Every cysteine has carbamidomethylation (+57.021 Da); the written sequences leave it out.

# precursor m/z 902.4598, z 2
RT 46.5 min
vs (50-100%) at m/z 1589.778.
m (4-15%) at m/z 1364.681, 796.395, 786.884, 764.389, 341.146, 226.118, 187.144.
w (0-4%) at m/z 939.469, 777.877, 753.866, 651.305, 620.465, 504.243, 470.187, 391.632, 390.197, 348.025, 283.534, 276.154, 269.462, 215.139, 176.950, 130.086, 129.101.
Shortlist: {"TIPQDEKDILFNNEK": "99%"}
Mods: none
Share of listed intensity explained: 90%
From protein: Merozoite surface protein P92 (PF92, Q8ID66)
Residues: 730-744
Species: Plasmodium falciparum
Order taken from the database: T1-I2, P3-Q4, D5-I9, E14-K15
Matched peaks: y1-H2O (129.101), y1-NH3 (130.086), a2 (187.144), b2 (215.139), internal PQ (226.118), y2 (276.154), internal PQD (341.146), y3 (390.197), internal PQDE (470.187), y4 (504.243), y5 (651.305), y6 (764.389), y13-NH3 2+ (786.884), y11 (1364.681), y13 (1589.778)

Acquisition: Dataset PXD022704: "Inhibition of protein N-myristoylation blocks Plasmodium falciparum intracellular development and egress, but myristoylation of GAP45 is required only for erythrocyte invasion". The sample was taken from Plasmodium falciparum 3D7. Saponin-lysed parasites; YnMyr-labelled proteins clicked to AzTB biotin, neutravidin-enriched, reduced, alkylated, on-bead trypsin digested, StageTip desalted; nanoLC C18 50 cm, Q Exactive DDA HCD, label-free quantification. Sample conditions: strain: 3D7; material: schizont-stage parasites (saponin-lysed infected erythrocytes); treatment: vehicle (DMSO); time: 11 hours labelling, 34 to 45 hours post-invasion; medium: RPMI 1640 with Albumax II; extract: YnMyr-labelled proteins, neutravidin enriched. The protease here was trypsin. Instrument of acquisition: Q Exactive.